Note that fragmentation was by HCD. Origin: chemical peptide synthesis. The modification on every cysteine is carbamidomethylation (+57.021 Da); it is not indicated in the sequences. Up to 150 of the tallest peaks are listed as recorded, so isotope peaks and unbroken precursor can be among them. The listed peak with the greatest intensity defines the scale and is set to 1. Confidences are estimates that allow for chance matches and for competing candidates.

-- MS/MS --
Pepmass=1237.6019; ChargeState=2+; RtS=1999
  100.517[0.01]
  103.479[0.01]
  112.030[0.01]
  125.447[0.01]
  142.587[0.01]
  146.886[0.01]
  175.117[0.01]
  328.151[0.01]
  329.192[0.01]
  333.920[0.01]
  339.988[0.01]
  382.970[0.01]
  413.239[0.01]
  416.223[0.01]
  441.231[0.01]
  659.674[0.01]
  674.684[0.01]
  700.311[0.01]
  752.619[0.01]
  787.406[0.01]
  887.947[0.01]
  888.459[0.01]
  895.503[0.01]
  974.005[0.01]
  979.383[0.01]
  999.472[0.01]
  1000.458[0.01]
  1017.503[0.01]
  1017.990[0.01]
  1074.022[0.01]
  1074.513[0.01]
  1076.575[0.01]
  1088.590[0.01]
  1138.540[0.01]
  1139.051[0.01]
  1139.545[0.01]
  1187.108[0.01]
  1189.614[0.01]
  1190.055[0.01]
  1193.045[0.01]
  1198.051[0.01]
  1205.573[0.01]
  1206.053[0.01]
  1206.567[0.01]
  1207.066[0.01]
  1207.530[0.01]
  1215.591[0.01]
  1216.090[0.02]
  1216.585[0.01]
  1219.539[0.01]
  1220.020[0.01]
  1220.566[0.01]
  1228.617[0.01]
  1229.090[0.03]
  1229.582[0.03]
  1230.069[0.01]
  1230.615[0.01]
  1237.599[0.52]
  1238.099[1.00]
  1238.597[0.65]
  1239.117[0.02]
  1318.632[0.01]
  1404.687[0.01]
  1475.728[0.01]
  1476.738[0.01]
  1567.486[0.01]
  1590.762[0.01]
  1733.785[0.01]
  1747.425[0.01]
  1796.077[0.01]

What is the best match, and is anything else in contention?
1) TPEISGDLADASQTSTLNEKSPGR	confident

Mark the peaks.
175.117 = y1+; 328.151 = b3+; 329.192 = y3+; 413.239 = a4+; 416.223 = y4+; 441.231 = b4+; 700.311 = b7+; 787.406 = y7+; 887.947 = y17++; 999.472 = b10+; 1017.503 = y20++; 1074.022 = y21++; 1088.590 = y10+; 1138.540 = y22++; 1139.051 = y22++ isotope; 1139.545 = y22++ 2nd isotope; 1189.614 = y11+; 1228.617 = precursor-H2O++; 1229.090 = precursor-NH3++; 1229.582 = precursor-NH3++ isotope; 1237.599 = precursor++; 1238.099 = precursor++ isotope; 1238.597 = precursor++ 2nd isotope; 1404.687 = y13+; 1475.728 = y14+; 1476.738 = y14+ isotope; 1590.762 = y15+

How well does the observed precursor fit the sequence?
The error is -1.6 ppm relative to the theoretical m/z of 1237.6039.